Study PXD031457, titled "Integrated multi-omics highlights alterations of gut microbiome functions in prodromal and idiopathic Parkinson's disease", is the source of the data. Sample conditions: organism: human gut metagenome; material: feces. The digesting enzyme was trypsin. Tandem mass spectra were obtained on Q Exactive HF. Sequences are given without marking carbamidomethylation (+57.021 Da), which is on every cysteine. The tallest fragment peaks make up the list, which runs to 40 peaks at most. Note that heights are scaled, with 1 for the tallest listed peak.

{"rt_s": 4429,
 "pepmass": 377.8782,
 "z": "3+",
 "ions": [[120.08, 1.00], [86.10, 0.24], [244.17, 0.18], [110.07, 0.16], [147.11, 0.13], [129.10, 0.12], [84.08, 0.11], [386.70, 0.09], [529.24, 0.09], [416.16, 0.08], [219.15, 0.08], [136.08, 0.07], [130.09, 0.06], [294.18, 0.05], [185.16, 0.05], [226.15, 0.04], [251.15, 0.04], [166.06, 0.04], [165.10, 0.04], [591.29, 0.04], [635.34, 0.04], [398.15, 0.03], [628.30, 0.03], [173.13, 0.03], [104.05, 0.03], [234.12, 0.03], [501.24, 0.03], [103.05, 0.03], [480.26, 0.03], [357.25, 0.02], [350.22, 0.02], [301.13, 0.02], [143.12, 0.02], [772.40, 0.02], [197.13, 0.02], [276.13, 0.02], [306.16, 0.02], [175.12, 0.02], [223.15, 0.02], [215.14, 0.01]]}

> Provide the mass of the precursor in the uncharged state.
A neutral mass of 1130.613 Da follows from (m/z − 1.00728) × 3.

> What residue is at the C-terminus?
Lysine [K].

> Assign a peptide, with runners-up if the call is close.
FVIHYDIPK
How sure: 0.99

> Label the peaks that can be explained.
147.11 (y1), 244.17 (y2), 357.25 (y3), 635.34 (y5), 772.40 (y6), 386.70 (y6 2+), 129.10 (y1-H2O), 130.09 (y1-NH3), 226.15 (y2-H2O), 219.15 (a2), 223.15 (internal IH-CO), 251.15 (internal IH), 301.13 (internal HY), 350.22 (internal VIH), 416.16 (internal HYD), 529.24 (internal IHYD), 84.08 (imm K-NH3), 86.10 (imm L/I), 110.07 (imm H), 120.08 (imm F), 136.08 (imm Y)